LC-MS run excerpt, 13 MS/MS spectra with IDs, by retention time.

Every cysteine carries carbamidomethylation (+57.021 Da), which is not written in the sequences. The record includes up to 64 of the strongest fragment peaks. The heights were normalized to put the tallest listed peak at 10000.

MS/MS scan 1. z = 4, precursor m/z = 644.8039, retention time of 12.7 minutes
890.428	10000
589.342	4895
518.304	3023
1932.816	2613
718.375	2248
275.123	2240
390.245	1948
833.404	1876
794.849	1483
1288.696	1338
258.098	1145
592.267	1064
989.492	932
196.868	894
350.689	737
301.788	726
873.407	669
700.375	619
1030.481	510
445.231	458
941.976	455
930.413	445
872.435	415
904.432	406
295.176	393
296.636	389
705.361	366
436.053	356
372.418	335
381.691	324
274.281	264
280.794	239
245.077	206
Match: HHGIM[+15.9949]IGM[+15.9949]GQKDSYVGDEAQSKR 99%
Modified residues: oxidation on M5 and oxidation on M8 | Calculated mass: 2575.1908 Da | Explained intensity: 76% | Cleavages seen: 12 of 22 | Protein: Actin (SMACR_04416, A0A8S8ZT67) | Residues: 40-62
Peak assignments: 245.077 -> DE internal, 275.123 -> b2, 295.176 -> y5^2, 296.636 -> b5^2, 350.689 -> y6-18^2, 381.691 -> b7^2, 390.245 -> y3, 445.231 -> b4, 518.304 -> y4, 589.342 -> y5, 592.267 -> b5, 700.375 -> y6-18, 705.361 -> b6, 718.375 -> y6, 833.404 -> y7, 872.435 -> y8-18, 873.407 -> y8-17, 890.428 -> y8, 989.492 -> y9, 1030.481 -> b10-64

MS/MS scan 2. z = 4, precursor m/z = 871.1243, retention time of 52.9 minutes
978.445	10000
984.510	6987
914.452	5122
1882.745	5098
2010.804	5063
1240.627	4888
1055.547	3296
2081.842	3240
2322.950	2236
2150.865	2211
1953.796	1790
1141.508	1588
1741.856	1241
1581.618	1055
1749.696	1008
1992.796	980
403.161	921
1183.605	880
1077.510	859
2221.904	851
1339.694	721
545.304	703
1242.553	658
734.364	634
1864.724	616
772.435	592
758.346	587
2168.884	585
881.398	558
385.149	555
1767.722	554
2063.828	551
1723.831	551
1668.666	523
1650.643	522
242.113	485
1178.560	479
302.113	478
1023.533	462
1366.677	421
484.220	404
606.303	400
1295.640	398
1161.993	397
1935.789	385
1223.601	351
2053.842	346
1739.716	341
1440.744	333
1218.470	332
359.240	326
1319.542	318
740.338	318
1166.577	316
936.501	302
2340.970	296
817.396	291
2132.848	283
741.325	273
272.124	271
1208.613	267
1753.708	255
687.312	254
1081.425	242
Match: [+42.0106]-SAANDDAQHEHTFDSVDAGASATYPM[+15.9949]QCSALR 99%
Modified residues: acetylation on the N-terminus and oxidation on M26 | Calculated mass: 3480.4583 Da | Explained intensity: 65% | Cleavages seen: 19 of 31 | Protein: Eukaryotic translation initiation factor 5A (SMACR_01714, A0A8S9A1U8) | Residues: 2-33
Peak assignments: 272.124 -> b3, 359.240 -> y3, 606.303 -> y5, 734.364 -> y6, 817.396 -> y7-64, 881.398 -> y7, 914.452 -> y8-64, 978.445 -> y8, 1077.510 -> y9-64, 1081.425 -> b10, 1141.508 -> y9, 1161.993 -> b23-18^2, 1178.560 -> y10-64, 1218.470 -> b11, 1242.553 -> y10, 1319.542 -> b12, 1581.618 -> b14, 1650.643 -> b15-18, 1668.666 -> b15, 1739.716 -> a16, 1749.696 -> b16-18, 1767.722 -> b16, 1864.724 -> b17-18, 1882.745 -> b17, 1935.789 -> b18-18, 1953.796 -> b18, 1992.796 -> b19-18, 2010.804 -> b19, 2053.842 -> a20, 2063.828 -> b20-18, 2081.842 -> b20, 2150.865 -> b21-18, 2168.884 -> b21, 2221.904 -> b22-18, 2322.950 -> b23-18, 2340.970 -> b23

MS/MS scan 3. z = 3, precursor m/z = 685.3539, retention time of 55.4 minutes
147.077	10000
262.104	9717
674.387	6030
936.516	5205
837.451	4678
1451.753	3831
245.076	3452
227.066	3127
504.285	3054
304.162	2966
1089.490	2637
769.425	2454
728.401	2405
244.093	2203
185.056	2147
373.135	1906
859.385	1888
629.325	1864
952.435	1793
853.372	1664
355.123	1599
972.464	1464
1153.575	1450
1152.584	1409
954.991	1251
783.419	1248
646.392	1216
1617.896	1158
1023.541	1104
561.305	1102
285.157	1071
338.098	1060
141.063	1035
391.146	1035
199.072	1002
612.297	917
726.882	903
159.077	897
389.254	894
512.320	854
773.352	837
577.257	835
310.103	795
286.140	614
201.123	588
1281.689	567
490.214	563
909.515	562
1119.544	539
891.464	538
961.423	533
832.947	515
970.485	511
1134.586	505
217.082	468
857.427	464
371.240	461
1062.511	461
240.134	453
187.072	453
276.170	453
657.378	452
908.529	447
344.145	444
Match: KFLDGIYVSEKGNIVEDQ 99%
Modified residues: none | Calculated mass: 2053.0368 Da | Explained intensity: 58% | Cleavages seen: 14 of 17 | Protein: Large ribosomal subunit protein uL6 alpha-beta domain-containing protein (SMACR_04274, A0A8S9A2S4) | Residues: 176-193
Peak assignments: 147.077 -> y1, 199.072 -> SE-18 internal, 217.082 -> SE internal, 244.093 -> y2-18, 245.076 -> y2-17, 262.104 -> y2, 276.170 -> b2, 285.157 -> GNI internal, 286.140 -> LDG internal, 344.145 -> VED internal, 371.240 -> b3-18, 373.135 -> y3-18, 389.254 -> b3, 391.146 -> y3, 490.214 -> y4, 504.285 -> b4, 561.305 -> b5, 646.392 -> a6, 674.387 -> b6, 837.451 -> b7, 908.529 -> a8, 936.516 -> b8, 1023.541 -> b9, 1134.586 -> b10-18, 1152.584 -> b10, 1451.753 -> b13
Likely co-fragmented peptide: GEPDM[+15.9949]ATTGFGDAFTHHVFETGDER, 4+, precursor 685.80. Ions: 187.072 -> b2, 304.162 -> y2, 577.257 -> y5, 853.372 -> y7, 952.435 -> y8, 1089.490 -> y9

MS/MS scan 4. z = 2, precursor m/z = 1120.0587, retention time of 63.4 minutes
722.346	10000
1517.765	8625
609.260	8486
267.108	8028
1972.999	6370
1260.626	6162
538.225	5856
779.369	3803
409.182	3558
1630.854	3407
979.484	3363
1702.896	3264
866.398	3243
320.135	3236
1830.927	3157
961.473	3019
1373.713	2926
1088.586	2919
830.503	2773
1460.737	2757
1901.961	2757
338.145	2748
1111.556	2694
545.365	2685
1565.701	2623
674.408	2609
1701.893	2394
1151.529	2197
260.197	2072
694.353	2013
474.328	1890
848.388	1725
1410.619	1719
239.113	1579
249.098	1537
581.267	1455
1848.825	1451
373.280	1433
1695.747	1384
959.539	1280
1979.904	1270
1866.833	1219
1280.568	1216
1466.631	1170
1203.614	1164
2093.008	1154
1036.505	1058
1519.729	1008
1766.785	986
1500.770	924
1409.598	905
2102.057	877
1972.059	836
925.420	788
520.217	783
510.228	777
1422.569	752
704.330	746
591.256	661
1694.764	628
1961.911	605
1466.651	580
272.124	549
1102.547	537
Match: HEAAEALGSLGDEEGVEATLLK 99%
Modified residues: none | Calculated mass: 2238.1016 Da | Explained intensity: 94% | Cleavages seen: 21 of 21 | Protein: Deoxyhypusine hydroxylase (LIA1, A0A8S9A426) | Residues: 262-283
Peak assignments: 239.113 -> a2, 249.098 -> b2-18, 260.197 -> y2, 267.108 -> b2, 272.124 -> EAA internal, 320.135 -> b3-18, 338.145 -> b3, 373.280 -> y3, 409.182 -> b4, 474.328 -> y4, 510.228 -> a5, 520.217 -> b5-18, 538.225 -> b5, 545.365 -> y5, 581.267 -> a6, 591.256 -> b6-18, 609.260 -> b6, 674.408 -> y6, 694.353 -> a7, 704.330 -> b7-18, 722.346 -> b7, 779.369 -> b8, 830.503 -> y8, 848.388 -> b9-18, 866.398 -> b9, 959.539 -> y9, 961.473 -> b10-18, 979.484 -> b10, 1036.505 -> b11, 1088.586 -> y10, 1111.556 -> parent-17^2, 1151.529 -> b12, 1203.614 -> y11, 1260.626 -> y12, 1280.568 -> b13, 1373.713 -> y13, 1409.598 -> b14, 1460.737 -> y14, 1466.631 -> b15, 1517.765 -> y15, 1565.701 -> b16, 1630.854 -> y16, 1694.764 -> b17, 1701.893 -> y17, 1702.896 -> y17+i, 1830.927 -> y18, 1848.825 -> b19-18, 1866.833 -> b19, 1901.961 -> y19, 1961.911 -> b20-18, 1972.999 -> y20, 1979.904 -> b20, 2093.008 -> b21, 2102.057 -> y21

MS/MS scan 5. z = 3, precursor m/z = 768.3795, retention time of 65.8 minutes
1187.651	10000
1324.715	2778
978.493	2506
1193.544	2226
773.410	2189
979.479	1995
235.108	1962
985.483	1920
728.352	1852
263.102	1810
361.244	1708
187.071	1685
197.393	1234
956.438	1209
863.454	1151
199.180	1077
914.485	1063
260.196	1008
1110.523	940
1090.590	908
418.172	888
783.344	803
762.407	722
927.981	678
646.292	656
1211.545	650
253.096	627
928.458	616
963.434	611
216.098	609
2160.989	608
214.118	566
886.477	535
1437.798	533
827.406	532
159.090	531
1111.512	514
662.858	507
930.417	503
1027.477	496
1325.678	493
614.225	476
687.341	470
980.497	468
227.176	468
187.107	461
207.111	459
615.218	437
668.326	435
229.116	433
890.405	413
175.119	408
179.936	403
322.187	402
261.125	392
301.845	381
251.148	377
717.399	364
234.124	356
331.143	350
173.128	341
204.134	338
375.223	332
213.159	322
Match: ADFDSCVAIHPTSAEELVTLK 90%
Modified residues: only the fixed ones | Calculated mass: 2302.1151 Da | Explained intensity: 37% | Cleavages seen: 9 of 20 | Protein: Glutathione reductase (SMACR_04094, A0A8S8ZM05) | Residues: 483-503
Peak assignments: 187.071 -> b2, 260.196 -> y2, 322.187 -> AIH internal, 331.143 -> CVA internal, 361.244 -> y3, 418.172 -> SCVA internal, 662.858 -> y12^2, 927.981 -> y17^2, 985.483 -> y18^2, 1090.590 -> y10, 1187.651 -> y11, 1324.715 -> y12, 1437.798 -> y13

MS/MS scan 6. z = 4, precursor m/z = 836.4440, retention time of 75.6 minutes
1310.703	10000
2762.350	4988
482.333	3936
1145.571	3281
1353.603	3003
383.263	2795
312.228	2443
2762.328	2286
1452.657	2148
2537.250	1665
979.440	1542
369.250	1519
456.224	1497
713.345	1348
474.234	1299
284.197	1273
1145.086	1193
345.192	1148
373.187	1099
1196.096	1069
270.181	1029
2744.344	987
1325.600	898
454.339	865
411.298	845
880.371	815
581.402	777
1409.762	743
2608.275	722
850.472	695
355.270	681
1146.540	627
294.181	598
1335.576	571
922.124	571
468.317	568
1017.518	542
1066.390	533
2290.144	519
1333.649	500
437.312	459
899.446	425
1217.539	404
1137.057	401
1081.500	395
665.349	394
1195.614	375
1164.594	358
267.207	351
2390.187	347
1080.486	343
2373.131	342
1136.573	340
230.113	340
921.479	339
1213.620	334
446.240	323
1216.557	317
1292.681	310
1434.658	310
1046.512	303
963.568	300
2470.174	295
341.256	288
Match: VVLVAVPGAFTPTCQQQHVPSYLGKLEEFK 90%
Modified residues: only the fixed ones | Calculated mass: 3341.7482 Da | Explained intensity: 56% | Cleavages seen: 14 of 29 | Protein: Thioredoxin peroxidase (SMACR_02880, A0A8S8ZX63) | Residues: 47-76
Peak assignments: 270.181 -> VAV internal, 284.197 -> LVA internal, 294.181 -> y2, 312.228 -> b3, 373.187 -> PGAF internal, 383.263 -> VLVA internal, 411.298 -> b4, 454.339 -> a5, 474.234 -> PGAFT internal, 482.333 -> b5, 581.402 -> b6, 665.349 -> y5, 850.472 -> y7, 963.568 -> y8, 1136.573 -> y19-17^2, 1145.086 -> y19^2, 1195.614 -> y20^2, 1292.681 -> y11-18, 1310.703 -> y11, 1409.762 -> y12, 2373.131 -> y20-17, 2390.187 -> y20, 2537.250 -> y21, 2608.275 -> y22, 2744.344 -> y24-18, 2762.350 -> y24

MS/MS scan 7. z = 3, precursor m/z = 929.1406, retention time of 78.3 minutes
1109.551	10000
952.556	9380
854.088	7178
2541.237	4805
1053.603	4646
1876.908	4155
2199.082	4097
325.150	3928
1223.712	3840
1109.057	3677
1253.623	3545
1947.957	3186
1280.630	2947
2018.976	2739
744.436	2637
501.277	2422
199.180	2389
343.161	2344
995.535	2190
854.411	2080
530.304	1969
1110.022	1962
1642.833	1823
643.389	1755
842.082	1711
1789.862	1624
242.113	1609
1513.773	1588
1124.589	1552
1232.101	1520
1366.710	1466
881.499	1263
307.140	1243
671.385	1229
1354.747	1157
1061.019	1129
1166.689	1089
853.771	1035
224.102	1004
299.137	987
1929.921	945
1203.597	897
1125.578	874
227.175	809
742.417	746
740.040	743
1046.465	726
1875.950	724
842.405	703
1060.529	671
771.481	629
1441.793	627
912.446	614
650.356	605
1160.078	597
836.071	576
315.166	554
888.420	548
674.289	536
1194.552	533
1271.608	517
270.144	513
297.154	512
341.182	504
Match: LLPGSTPTAASFEFLEENHTLGNALR 99%
Modified residues: none | Calculated mass: 2784.4083 Da | Explained intensity: 44% | Cleavages seen: 17 of 25 | Protein: DNA-directed RNA polymerases I and III subunit RPAC2 (SMACR_08854, A0A8S8ZVK2) | Residues: 58-83
Peak assignments: 199.180 -> a2, 224.102 -> PGS-18 internal, 227.175 -> b2, 242.113 -> PGS internal, 270.144 -> PTA internal, 341.182 -> PTAA internal, 343.161 -> PGST internal, 530.304 -> y5, 643.389 -> y6, 744.436 -> y7, 881.499 -> y8, 995.535 -> y9, 1060.529 -> y19^2, 1109.057 -> y20^2, 1124.589 -> y10, 1125.578 -> b12-18, 1253.623 -> y11, 1271.608 -> y24-17^2, 1366.710 -> y12, 1513.773 -> y13, 1642.833 -> y14, 1789.862 -> y15, 1876.908 -> y16, 1929.921 -> y17-18, 1947.957 -> y17, 2018.976 -> y18, 2199.082 -> y20-18, 2541.237 -> y24-18
Likely co-fragmented peptide: SLDTSMGLTPLAGLPGATR, 2+, precursor 929.49. Ions: 501.277 -> y5, 671.385 -> y7, 742.417 -> y8, 952.556 -> y10, 1053.603 -> y11, 1166.689 -> y12, 1223.712 -> y13, 1354.747 -> y14

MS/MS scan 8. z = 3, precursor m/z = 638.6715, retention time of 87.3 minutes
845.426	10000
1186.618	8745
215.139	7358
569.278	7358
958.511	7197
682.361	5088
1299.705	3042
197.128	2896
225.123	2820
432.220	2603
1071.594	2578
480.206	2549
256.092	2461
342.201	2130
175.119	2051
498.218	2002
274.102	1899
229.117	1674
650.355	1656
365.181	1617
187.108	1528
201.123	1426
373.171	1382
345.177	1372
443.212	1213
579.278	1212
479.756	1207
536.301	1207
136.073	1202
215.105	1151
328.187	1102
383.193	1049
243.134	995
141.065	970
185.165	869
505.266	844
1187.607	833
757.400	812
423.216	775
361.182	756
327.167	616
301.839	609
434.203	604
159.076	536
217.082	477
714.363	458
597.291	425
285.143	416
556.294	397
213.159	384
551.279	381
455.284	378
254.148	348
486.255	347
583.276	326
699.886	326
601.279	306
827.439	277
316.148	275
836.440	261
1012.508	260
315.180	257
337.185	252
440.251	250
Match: ELGTDVIDILYLHAADR 99%
Modified residues: none | Calculated mass: 1912.9894 Da | Explained intensity: 83% | Cleavages seen: 13 of 16 | Protein: NADP-dependent oxidoreductase domain-containing protein (SMACR_09251, A0A8S8ZJJ8) | Residues: 144-160
Peak assignments: 136.073 -> Y immonium, 141.065 -> GT-18 internal, 159.076 -> GT internal, 175.119 -> y1, 185.165 -> VI-28 internal, 201.123 -> ID-28 internal, 213.159 -> VI internal, 215.139 -> a2, 217.082 -> TD internal, 225.123 -> b2-18, 229.117 -> ID internal, 243.134 -> b2, 256.092 -> GTD-18 internal, 274.102 -> GTD internal, 285.143 -> y5^2, 316.148 -> TDV internal, 328.187 -> DVI internal, 342.201 -> IDI internal, 361.182 -> y3, 373.171 -> GTDV internal, 383.193 -> b4-18, 423.216 -> y7^2, 432.220 -> y4, 443.212 -> DVID internal, 455.284 -> IDIL internal, 479.756 -> y8^2, 498.218 -> b5-18, 505.266 -> DILY internal, 536.301 -> y9^2, 569.278 -> y5, 597.291 -> b6-18, 650.355 -> y11^2, 682.361 -> y6, 699.886 -> y12^2, 757.400 -> y13^2, 827.439 -> y15-18^2, 836.440 -> y15^2, 845.426 -> y7, 958.511 -> y8, 1071.594 -> y9, 1186.618 -> y10, 1299.705 -> y11

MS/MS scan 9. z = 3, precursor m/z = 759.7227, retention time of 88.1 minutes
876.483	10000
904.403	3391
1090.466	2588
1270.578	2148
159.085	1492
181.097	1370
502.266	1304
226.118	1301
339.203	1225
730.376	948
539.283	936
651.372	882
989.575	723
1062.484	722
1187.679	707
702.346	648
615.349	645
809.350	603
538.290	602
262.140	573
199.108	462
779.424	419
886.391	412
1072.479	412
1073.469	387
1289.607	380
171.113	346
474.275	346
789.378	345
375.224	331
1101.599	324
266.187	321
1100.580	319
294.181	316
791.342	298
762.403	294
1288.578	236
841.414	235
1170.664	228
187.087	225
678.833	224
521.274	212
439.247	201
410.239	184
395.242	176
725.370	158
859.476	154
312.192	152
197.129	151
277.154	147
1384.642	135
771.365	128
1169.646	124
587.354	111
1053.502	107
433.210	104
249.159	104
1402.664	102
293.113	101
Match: [-17.0265]-QGIKEYSDWPTIPQLYIDK 99%
Modified residues: cyclisation to pyroglutamate on the N-terminus | Calculated mass: 2276.1365 Da | Explained intensity: 77% | Cleavages seen: 13 of 18 | Protein: Monothiol glutaredoxin-5, mitochondrial (SMACR_04488, A0A8S9A1R8) | Residues: 100-118
Peak assignments: 171.113 -> GI internal, 181.097 -> PT-18 internal, 199.108 -> PT internal, 226.118 -> PQ internal, 249.159 -> LY-28 internal, 262.140 -> y2, 277.154 -> LY internal, 293.113 -> EY internal, 294.181 -> PTI-18 internal, 312.192 -> PTI internal, 339.203 -> IPQ internal, 375.224 -> y3, 410.239 -> b4, 502.266 -> PQLY internal, 521.274 -> b5-18, 538.290 -> y4, 539.283 -> b5, 615.349 -> PQLYI internal, 651.372 -> y5, 702.346 -> b6, 730.376 -> PQLYID internal, 762.403 -> y6-17, 771.365 -> b7-18, 779.424 -> y6, 789.378 -> b7, 876.483 -> y7, 886.391 -> b8-18, 904.403 -> b8, 989.575 -> y8, 1072.479 -> b9-18, 1073.469 -> b9-17, 1169.646 -> y10-18, 1187.679 -> y10, 1270.578 -> b11-18, 1288.578 -> b11, 1384.642 -> b12-17

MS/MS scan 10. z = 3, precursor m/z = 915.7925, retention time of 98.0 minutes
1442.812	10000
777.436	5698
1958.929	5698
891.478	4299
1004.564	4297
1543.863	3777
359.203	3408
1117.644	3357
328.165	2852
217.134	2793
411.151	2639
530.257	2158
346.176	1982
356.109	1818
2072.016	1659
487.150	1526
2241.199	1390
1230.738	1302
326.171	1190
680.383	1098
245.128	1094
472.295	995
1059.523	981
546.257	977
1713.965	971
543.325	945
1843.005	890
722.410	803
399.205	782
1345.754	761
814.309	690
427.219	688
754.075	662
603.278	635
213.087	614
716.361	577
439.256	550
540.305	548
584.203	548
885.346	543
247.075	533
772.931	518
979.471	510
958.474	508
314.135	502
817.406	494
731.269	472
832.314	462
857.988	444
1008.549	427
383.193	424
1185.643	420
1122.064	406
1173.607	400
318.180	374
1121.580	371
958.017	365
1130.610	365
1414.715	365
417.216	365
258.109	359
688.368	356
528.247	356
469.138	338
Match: [-17.0265]-QEDMPFTAEGITPDIIINPHAIPSR 99%
Modified residues: cyclisation to pyroglutamate on the N-terminus | Calculated mass: 2744.3480 Da | Explained intensity: 69% | Cleavages seen: 18 of 24
Peak assignments: 213.087 -> a2, 245.128 -> y2-17, 247.075 -> DM internal, 258.109 -> AEG internal, 314.135 -> TPD internal, 326.171 -> PDI internal, 328.165 -> PFT-18 internal, 346.176 -> PFT internal, 356.109 -> b3, 359.203 -> y3, 417.216 -> PFTA internal, 427.219 -> ITPD internal, 439.256 -> PDII internal, 469.138 -> b4-18, 487.150 -> b4, 543.325 -> y5, 546.257 -> PFTAE internal, 584.203 -> b5, 603.278 -> PFTAEG internal, 680.383 -> y6, 731.269 -> b6, 777.436 -> y7, 814.309 -> b7-18, 832.314 -> b7, 885.346 -> b8-18, 891.478 -> y8, 1004.564 -> y9, 1117.644 -> y10, 1230.738 -> y11, 1345.754 -> y12, 1442.812 -> y13, 1543.863 -> y14, 1713.965 -> y16, 1843.005 -> y17, 2241.199 -> y21-18

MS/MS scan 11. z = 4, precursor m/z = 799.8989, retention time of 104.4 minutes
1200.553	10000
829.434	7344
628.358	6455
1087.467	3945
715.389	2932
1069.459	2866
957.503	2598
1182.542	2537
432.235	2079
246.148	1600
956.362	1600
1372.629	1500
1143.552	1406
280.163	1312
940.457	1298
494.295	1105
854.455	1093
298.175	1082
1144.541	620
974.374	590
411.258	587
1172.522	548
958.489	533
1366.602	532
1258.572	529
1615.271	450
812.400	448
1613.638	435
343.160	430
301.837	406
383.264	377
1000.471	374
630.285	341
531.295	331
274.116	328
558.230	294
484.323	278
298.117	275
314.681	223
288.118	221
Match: EASEAFSHDLLPSLLTLNDWQNSPVWAR 90%
Modified residues: none | Calculated mass: 3195.5625 Da | Explained intensity: 85% | Cleavages seen: 13 of 27 | Protein: Saccharopine dehydrogenase [NAD(+), L-lysine-forming] (SMACR_02849, A0A8S8ZV45) | Residues: 440-467
Peak assignments: 280.163 -> LPS-18 internal, 288.118 -> b3, 298.175 -> LPS internal, 314.681 -> y5^2, 343.160 -> LND internal, 411.258 -> LLPS internal, 432.235 -> y3, 531.295 -> y4, 628.358 -> y5, 715.389 -> y6, 812.400 -> y7-17, 829.434 -> y7, 940.457 -> y8-17, 956.362 -> b9-18, 957.503 -> y8, 974.374 -> b9, 1069.459 -> b10-18, 1087.467 -> b10, 1143.552 -> y9, 1182.542 -> b11-18, 1200.553 -> b11, 1258.572 -> y10, 1366.602 -> b13-18, 1372.629 -> y11

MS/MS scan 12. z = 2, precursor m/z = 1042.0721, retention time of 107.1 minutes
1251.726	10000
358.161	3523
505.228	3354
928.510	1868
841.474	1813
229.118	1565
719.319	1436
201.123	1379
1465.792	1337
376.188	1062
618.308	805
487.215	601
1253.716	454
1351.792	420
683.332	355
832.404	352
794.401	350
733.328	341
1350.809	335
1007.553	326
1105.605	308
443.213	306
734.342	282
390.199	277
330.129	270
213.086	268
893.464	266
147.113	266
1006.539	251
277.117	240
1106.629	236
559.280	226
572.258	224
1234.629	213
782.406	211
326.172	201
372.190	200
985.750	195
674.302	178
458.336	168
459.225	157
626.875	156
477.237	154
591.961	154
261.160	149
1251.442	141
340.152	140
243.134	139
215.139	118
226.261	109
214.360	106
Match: DIEFIDVPIISPNGDVLVK 99%
Modified residues: none | Calculated mass: 2082.1249 Da | Explained intensity: 76% | Cleavages seen: 10 of 18 | Protein: ABC transporter domain-containing protein (SMACR_02437, A0A8S8ZUR2) | Residues: 468-486
Peak assignments: 147.113 -> y1, 201.123 -> a2, 215.139 -> IE-28 internal, 229.118 -> b2, 243.134 -> IE internal, 261.160 -> FI internal, 277.117 -> EF internal, 340.152 -> b3-18, 358.161 -> b3, 372.190 -> IEF-18 internal, 376.188 -> FID internal, 390.199 -> IEF internal, 458.336 -> y4, 477.237 -> a4, 487.215 -> b4-18, 505.228 -> b4, 618.308 -> b5, 733.328 -> b6, 832.404 -> b7, 841.474 -> y8, 928.510 -> y9, 1251.726 -> y12, 1350.809 -> y13

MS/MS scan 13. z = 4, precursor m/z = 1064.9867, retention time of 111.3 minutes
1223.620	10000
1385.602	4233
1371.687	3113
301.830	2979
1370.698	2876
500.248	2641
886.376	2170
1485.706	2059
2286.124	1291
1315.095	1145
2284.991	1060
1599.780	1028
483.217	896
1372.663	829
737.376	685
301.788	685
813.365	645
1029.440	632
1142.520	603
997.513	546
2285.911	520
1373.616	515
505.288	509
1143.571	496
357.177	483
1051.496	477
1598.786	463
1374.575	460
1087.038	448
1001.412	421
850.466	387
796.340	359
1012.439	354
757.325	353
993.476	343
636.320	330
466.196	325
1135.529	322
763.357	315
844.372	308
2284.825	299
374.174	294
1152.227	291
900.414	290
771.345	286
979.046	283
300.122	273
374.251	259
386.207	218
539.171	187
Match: SLGQNPSESELQDMINEVDADNNGTIDFPEFLTMMARK 90%
Modified residues: none | Calculated mass: 4255.9348 Da | Explained intensity: 58% | Cleavages seen: 17 of 37 | Protein: Calmodulin (SMACR_04466, A0A8S8ZUQ1) | Residues: 39-76
Peak assignments: 357.177 -> LQD internal, 374.251 -> y3, 386.207 -> b4, 483.217 -> b5-17, 500.248 -> b5, 505.288 -> y4, 636.320 -> y5, 737.376 -> y6, 796.340 -> b8-17, 813.365 -> b8, 850.466 -> y7, 900.414 -> b9, 997.513 -> y8, 1012.439 -> b10-17, 1029.440 -> b10, 1142.520 -> b11, 1223.620 -> y10, 1370.698 -> y11, 1385.602 -> b13, 1485.706 -> y12, 1598.786 -> y13

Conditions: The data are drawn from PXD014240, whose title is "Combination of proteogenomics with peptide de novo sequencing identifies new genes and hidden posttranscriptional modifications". Sample species: Sordaria macrospora. Digestion enzyme: trypsin.